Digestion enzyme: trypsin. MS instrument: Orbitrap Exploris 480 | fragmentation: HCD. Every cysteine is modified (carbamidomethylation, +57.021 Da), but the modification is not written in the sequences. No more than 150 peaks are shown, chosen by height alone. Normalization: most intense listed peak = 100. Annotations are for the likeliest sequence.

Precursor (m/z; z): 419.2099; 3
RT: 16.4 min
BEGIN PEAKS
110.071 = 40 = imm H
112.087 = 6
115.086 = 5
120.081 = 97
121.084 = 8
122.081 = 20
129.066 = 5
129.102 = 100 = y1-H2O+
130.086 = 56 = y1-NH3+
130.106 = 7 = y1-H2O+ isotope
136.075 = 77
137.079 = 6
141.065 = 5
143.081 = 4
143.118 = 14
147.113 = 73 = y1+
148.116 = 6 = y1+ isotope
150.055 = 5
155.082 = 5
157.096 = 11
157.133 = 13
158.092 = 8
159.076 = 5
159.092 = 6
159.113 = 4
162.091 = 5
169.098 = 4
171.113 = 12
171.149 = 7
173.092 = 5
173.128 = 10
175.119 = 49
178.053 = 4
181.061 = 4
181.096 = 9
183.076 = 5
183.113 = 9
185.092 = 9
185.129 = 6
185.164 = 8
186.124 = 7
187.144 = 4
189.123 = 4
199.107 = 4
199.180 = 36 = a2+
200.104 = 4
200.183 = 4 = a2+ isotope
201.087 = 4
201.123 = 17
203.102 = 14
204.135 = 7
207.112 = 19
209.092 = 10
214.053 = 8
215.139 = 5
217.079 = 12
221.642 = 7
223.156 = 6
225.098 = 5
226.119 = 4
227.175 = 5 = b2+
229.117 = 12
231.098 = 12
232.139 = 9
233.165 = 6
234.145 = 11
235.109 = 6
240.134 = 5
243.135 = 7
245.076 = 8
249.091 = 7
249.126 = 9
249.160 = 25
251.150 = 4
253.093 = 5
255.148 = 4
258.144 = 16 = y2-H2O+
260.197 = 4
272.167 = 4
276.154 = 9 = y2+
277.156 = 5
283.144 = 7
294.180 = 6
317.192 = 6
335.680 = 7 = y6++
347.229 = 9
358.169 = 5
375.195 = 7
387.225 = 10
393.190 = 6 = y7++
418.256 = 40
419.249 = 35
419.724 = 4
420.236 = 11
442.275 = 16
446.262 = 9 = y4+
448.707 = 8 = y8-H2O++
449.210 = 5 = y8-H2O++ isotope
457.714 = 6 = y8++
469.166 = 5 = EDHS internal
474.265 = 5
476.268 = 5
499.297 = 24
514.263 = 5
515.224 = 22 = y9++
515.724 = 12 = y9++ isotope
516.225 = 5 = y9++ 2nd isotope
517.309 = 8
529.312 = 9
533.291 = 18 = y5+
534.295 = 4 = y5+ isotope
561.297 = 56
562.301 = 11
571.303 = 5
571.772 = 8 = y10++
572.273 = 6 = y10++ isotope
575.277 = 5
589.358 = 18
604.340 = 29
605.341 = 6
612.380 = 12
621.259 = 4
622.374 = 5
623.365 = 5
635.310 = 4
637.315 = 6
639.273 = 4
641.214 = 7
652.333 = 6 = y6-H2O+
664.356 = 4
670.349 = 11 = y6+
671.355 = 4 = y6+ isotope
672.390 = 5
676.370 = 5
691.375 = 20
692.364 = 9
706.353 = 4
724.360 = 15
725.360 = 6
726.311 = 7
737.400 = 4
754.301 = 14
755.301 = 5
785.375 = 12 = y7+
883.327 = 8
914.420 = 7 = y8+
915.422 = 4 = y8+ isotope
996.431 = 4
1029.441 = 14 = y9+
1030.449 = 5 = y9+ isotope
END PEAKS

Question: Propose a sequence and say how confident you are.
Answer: ILDEDHSGLEK
Assignment confidence: confident, 99%